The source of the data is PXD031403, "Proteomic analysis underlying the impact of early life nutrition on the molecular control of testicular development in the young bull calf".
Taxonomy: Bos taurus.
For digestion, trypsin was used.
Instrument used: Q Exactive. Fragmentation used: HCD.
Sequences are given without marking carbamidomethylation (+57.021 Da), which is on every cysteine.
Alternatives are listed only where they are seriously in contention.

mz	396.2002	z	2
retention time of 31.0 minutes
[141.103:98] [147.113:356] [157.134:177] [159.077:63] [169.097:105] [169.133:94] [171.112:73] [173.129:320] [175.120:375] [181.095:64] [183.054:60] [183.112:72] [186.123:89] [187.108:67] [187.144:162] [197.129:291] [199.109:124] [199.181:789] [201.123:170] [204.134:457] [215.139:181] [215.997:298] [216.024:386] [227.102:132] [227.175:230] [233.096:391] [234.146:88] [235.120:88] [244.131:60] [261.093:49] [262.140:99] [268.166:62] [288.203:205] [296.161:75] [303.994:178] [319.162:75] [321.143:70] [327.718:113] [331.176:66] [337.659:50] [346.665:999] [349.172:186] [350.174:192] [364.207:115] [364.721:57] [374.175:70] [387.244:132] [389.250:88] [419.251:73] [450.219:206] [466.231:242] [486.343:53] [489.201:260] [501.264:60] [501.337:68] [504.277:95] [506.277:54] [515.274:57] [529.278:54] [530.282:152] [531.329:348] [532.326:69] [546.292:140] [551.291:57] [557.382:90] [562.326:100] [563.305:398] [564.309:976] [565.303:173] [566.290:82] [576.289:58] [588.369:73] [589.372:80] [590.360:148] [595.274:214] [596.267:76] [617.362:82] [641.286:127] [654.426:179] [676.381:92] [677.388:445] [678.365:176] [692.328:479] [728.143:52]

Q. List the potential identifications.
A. VPEFDGK
Estimated probability: 0.99

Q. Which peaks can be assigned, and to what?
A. 147.113 y1, 169.133 a2, 186.123 y2-H2O, 187.108 y2-NH3, 197.129 b2, 204.134 y2, 319.162 y3, 337.659 y6-H2O²⁺, 346.665 y6²⁺, 466.231 y4, 489.201 internal PEFD, 595.274 y5, 692.328 y6